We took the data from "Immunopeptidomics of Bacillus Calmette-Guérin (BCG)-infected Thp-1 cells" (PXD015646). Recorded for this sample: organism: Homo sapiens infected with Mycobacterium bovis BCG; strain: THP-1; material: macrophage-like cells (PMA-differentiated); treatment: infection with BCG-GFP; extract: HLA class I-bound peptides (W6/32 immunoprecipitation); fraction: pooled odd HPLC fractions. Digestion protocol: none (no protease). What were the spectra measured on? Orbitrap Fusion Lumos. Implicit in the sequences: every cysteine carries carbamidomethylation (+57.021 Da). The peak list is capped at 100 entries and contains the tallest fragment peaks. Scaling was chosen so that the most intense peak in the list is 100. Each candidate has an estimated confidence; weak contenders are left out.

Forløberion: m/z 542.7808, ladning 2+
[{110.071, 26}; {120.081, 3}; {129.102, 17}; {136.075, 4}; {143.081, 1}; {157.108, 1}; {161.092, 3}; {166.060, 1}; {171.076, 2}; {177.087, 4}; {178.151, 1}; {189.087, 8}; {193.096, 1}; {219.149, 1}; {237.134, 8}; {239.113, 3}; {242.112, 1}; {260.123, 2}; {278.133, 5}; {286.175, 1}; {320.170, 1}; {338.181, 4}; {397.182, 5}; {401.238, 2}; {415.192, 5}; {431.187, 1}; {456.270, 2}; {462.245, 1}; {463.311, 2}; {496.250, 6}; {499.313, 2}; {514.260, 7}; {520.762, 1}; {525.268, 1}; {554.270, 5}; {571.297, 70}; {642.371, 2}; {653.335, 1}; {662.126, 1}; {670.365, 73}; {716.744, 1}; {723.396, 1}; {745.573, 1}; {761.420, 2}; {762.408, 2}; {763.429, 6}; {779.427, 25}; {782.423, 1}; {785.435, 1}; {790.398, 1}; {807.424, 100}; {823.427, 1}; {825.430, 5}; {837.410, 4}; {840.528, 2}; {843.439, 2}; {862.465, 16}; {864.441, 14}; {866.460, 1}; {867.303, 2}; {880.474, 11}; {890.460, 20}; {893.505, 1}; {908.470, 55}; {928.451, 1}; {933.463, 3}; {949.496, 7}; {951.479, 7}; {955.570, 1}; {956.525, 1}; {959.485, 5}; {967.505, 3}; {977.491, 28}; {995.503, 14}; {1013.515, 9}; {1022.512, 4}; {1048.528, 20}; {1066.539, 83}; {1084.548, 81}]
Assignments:
b6: 807.424
parent: 1084.548
b5: 670.365
b4: 571.297
b7: 908.470
b8-H2O: 977.491
imm. H: 110.071
a6: 779.427
b7-H2O: 890.460
b8: 995.503
a7: 880.474
internal-VH: 237.134
internal-TS: 189.087
y5: 514.260
y5-H2O: 496.250
y4: 415.192
y3: 278.133
y4-H2O: 397.182
b4-NH3: 554.270
internal-VHT: 338.181
y2: 177.087
internal-HT: 239.113
a8: 967.505
internal-TS-CO: 161.092
internal-TS-H2O: 171.076
y3-H2O: 260.123
b3: 456.270
a5: 642.371
b6-NH3: 790.398
internal-VHT-H2O: 320.170
b5-NH3: 653.335
y8: 928.451
Ranking:
1. RLWDVHTSA (prob. 99%)
Modified residues: none
Molecular formula: C48H73N15O14
Theoretical neutral mass: 1083.5461 Da
Precursor error: +0.8 ppm
Intensity explained: 70%
Cleavages seen: 7 of 8
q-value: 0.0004
Observed mass: 1083.547 Da